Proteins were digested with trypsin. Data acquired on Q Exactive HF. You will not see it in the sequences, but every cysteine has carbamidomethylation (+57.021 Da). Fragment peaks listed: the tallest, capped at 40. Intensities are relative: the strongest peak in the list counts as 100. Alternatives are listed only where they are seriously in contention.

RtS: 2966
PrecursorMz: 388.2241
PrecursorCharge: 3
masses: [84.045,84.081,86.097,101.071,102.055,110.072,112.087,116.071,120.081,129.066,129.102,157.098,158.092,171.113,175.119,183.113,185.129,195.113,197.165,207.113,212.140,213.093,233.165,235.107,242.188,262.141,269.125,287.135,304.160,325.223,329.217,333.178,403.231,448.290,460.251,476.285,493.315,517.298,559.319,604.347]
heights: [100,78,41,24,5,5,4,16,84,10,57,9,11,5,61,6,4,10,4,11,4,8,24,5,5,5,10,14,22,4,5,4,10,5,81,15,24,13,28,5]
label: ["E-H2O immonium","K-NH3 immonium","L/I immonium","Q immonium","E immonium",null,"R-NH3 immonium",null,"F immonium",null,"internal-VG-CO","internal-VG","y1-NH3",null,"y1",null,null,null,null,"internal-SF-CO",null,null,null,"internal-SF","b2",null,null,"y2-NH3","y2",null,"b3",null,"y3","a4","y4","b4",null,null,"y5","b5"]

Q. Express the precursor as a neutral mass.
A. 1161.650 Da = 3 × (m/z − 1.00728).

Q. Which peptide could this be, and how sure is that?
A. KISFQVGVER (0.99)

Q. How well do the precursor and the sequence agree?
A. The expected m/z is 388.2241, making the error -0.1 ppm.